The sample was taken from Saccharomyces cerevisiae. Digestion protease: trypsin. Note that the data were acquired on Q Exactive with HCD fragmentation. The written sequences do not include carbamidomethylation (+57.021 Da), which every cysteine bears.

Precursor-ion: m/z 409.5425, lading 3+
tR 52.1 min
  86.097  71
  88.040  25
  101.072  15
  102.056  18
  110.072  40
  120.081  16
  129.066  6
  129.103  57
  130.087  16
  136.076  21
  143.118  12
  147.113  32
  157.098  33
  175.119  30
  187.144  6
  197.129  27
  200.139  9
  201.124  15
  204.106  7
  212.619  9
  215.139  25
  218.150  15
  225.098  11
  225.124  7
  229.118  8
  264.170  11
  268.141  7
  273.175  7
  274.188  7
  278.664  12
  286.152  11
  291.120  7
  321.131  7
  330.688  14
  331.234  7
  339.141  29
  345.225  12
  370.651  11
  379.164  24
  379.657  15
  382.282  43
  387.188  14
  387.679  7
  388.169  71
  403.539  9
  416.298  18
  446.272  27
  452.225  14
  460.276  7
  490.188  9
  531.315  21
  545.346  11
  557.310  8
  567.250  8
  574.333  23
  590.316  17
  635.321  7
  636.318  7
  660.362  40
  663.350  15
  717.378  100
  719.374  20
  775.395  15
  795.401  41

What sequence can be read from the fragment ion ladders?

Neutral mass 1225.606 Da (precursor m/z 409.5425, 3+).

For the y series, read from the C-terminus and start from water plus a proton (19.018):
y1 147.113: +128.095 = K
y3 416.298: +269.185 = perhaps L/I + R (order unknown)
y4 545.346: +129.048 = E
y5 660.362: +115.016 = D
y6 775.395: +115.033 = D
The whole peptide (MH+) lies 451.22 above the last y ion, matching a stretch of undetermined residues

b ions, from the N-terminus, starting at a proton (1.007):
b2 225.098: +224.091 = perhaps H + S (order unknown)
b3 339.141: +114.043 = N
b4 452.225: +113.084 = L/I
b5 567.250: +115.025 = D

Result: [224.091]NLDDE[269.185]K, incomplete where a mass is shown. Mass does not tell L from I, so L stands for either.

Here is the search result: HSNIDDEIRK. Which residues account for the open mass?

224.091 = HS (calculated 224.091)
269.185 = IR (calculated 269.185)
Calculated mass 1225.605 Da; observed 1225.606 Da.

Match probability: 99%
Fragment annotation:
86.097	Imm-L/I
88.040	Imm-D
102.056	Imm-E
110.072	Imm-H
129.103	y1-H2O
130.087	y1-NH3
147.113	y1
200.139	y3-NH3^2
225.098	b2
264.170	y4-H2O^2
273.175	y4^2
321.131	b3-H2O
330.688	y5^2
339.141	b3
403.539	p-H2O^3
416.298	y3
452.225	b4
545.346	y4
567.250	b5
660.362	y5
775.395	y6
Another precursor seems to contribute: VGEAEIAK, charge 2, m/z 408.73; its peaks: b2 157.098, y2 218.150, y3 331.234, y4 460.276, y5 531.315, y7 717.378